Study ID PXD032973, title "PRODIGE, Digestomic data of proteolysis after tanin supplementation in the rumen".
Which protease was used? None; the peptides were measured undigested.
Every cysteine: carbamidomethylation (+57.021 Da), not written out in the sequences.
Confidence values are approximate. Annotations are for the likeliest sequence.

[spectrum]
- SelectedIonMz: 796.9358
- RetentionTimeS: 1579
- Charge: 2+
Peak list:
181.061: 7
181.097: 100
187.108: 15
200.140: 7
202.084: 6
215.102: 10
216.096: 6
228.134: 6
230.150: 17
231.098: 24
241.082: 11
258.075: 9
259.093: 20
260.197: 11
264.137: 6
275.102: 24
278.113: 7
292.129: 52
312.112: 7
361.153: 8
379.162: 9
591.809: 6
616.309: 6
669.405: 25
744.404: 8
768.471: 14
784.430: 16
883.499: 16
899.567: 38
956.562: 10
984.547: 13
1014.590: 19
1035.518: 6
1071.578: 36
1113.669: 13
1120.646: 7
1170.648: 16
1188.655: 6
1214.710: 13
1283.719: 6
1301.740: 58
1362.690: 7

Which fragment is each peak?
899.567 → y8
1014.590 → y9 +D
1113.669 → y10 +V
1214.710 → y11 +T
1301.740 → y12 +S
292.129 → b2 +YQ
379.162 → b3 +S
1035.518 → b9
1362.690 → b12 +IVD
1283.719 → y12-H2O
275.102 → b2-NH3
361.153 → b3-H2O
264.137 → a2
187.108 → internal VD-CO
215.102 → internal VD
216.096 → internal QS

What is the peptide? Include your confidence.
YQSTVDGRKIVDVL (99%)

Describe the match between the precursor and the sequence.
Error 0.0 ppm vs. calculated m/z 796.9358.